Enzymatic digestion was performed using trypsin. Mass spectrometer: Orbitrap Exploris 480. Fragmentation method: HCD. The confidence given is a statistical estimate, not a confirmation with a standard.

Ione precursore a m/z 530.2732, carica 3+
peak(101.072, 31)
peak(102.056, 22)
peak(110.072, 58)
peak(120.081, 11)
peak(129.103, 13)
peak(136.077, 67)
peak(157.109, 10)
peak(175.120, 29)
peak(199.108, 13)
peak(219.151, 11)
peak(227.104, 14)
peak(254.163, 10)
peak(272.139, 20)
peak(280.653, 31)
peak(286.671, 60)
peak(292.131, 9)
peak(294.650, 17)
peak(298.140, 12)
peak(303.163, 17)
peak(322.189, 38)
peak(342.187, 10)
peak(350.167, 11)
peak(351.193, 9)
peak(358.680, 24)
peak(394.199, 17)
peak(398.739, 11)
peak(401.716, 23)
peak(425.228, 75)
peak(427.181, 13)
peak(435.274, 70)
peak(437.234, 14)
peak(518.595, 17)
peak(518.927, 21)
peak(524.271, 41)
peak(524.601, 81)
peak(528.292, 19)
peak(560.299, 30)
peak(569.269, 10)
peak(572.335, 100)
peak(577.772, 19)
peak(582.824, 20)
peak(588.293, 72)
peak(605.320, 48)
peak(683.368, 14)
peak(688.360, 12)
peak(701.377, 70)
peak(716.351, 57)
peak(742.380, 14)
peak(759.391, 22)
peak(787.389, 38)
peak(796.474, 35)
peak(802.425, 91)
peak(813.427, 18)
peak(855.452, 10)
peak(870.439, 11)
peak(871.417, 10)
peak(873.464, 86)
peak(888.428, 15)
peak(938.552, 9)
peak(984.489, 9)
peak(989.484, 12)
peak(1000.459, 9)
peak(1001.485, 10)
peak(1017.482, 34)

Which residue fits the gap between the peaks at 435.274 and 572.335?
For a gap of 137.061, the match is histidine (H), with residue mass 137.059.

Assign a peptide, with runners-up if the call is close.
RPGNYQATEHLFR (secure)

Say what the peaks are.
y4 (572.335) | y6 (802.425) | y7 (873.464) | parent-NH3+++ (524.601) | b4 (425.228) | b5 (588.293) | y5 (701.377) | y3 (435.274) | imm. Y (136.077) | y4++ (286.671) | imm. H (110.072) | b6 (716.351) | parent-H2O+++ (524.271) | b7 (787.389) | y2 (322.189) | b9 (1017.482) | imm. Q (101.072) | a5 (560.299) | y1 (175.120) | b6++ (358.680) | y6++ (401.716) | imm. E (102.056) | a7 (759.391) | b10++ (577.772) | b7++ (394.199) | b5++ (294.650) | y7++ (437.234) | y5-H2O (683.368) | a9 (989.484) | a6 (688.360) | imm. F (120.081) | b6-NH3++ (350.167) | y1-H2O (157.109) | b8-NH3 (871.417) | b2 (254.163) | y7-H2O (855.452) | y5-H2O++ (342.187) | b9-NH3 (1000.459) | y5++ (351.193) | y8-NH3 (984.489) | internal YQ (292.131)

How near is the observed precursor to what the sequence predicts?
Calculated m/z 530.2708 implies an error of +4.5 ppm.

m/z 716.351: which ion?
You are looking at b6 at m/z 716.351, which corresponds to the first 6 residues (RPGNYQ), charge 1+.

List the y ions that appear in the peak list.
y1, y2, y3, y4, y5, y6 and y7.

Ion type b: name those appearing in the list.
b2, b4, b5, b6, b7, b9 and b10.